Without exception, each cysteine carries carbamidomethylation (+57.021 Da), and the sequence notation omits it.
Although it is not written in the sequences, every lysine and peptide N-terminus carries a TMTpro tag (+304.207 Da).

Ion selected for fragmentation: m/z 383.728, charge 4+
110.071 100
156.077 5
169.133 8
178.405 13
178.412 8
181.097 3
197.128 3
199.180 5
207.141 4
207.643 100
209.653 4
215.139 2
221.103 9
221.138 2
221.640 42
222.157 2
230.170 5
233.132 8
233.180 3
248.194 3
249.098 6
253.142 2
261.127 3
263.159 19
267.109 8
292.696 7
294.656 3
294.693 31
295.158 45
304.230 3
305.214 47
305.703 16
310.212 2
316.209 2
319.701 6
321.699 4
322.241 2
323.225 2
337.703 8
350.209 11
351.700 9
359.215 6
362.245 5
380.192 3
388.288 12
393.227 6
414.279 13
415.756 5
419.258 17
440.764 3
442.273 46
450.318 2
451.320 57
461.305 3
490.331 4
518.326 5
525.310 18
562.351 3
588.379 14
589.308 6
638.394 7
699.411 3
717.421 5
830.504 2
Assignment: HM[Oxidation]LLEHK (confidence 0.90) / HM[Oxidation]IIEHK (confidence 0.05)
PTMs: oxidation on M2
Formula: C56[13C]14H116N14[15N]4O17S
Explained intensity: 61%
Bonds covered: 6 of 6
Measured neutral mass: 1530.883 Da
Fragment assignments (best match):
110.07: imm(H)
221.64: b1^2
233.13: int(M[Oxidation]L-CO)
249.10: int(EH-H2O)
261.13: int(M[Oxidation]L)
267.11: int(EH)
294.69: y2^2
295.16: b2^2
305.21: cleaved tag
350.21: y3-H2O^2
351.70: b3^2
359.22: y3^2
380.19: int(LEH)
414.28: a1
415.76: y4^2
442.27: b1
451.32: y1
525.31: b2-CH4SO
588.38: y2
589.31: b2
638.39: b3-CH4SO
699.41: y3-H2O
717.42: y3
830.50: y4

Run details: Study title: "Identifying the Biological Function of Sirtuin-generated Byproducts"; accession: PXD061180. Sample from Homo sapiens. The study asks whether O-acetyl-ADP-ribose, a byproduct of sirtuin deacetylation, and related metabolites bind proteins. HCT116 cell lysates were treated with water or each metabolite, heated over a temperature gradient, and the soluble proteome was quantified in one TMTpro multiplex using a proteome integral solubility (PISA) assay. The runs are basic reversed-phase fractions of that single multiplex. Conditions of this sample: strain: HCT116; material: cell lysate; extract: soluble fraction after 48-58 °C heat gradient; multiplexed treatments: water control, O-acetyl-ADP-ribose, ADP-ribose, nicotinamide, NAD, AMP (1 mM each). Proteins were proteolysed with trypsin. Recorded with HCD fragmentation (instrument: Orbitrap Fusion Lumos).